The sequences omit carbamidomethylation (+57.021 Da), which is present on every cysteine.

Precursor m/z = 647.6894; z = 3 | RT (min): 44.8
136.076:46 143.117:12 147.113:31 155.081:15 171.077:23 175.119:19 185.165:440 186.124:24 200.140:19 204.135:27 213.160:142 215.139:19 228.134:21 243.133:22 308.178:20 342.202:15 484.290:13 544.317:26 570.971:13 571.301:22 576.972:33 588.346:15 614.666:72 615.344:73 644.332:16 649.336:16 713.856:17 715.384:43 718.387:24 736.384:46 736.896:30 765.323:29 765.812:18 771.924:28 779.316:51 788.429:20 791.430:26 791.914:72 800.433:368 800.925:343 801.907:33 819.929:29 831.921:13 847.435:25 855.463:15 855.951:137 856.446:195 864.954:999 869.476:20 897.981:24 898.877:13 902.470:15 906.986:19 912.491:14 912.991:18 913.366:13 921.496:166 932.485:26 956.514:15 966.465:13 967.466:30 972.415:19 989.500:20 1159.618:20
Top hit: VIEGINRGLSNAEREVGK, 0.99
Mods: none; Explained intensity: 74%; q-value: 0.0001; Source protein: Suprabasin (SBSN, Q6UWP8); Residues: 32-49; Species: Homo sapiens
Labelled peaks: y1 (147.113), y2 (204.135), y5 (588.346), y7 (788.429), y8 (902.470), y9 (989.500), y11 (1159.618), y13^2 (715.384), y14^2 (771.924), y15^2 (800.433), y16^2 (864.954), y16^3 (576.972), y17^2 (921.496), y17^3 (614.666), b2 (213.160), b3 (342.202), b15^2 (819.929), b16^2 (869.476), b17^2 (897.981), y2-H2O (186.124), y11-H2O^2 (571.301), y15-H2O^2 (791.430), y15-NH3^2 (791.914), y16-H2O^2 (855.951), y16-NH3^2 (856.446), y17-H2O^2 (912.491), y17-NH3^2 (912.991), a2 (185.165), int(IN-CO) (200.140), int(IE-CO) (215.139), int(IN) (228.134), int(IE) (243.133)

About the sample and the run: This sample is of Homo sapiens origin. Recorded for this sample: material: healthy skin; clinical group: healthy volunteer. Digest: trypsin. Mass spectrometer Q Exactive, fragmentation HCD.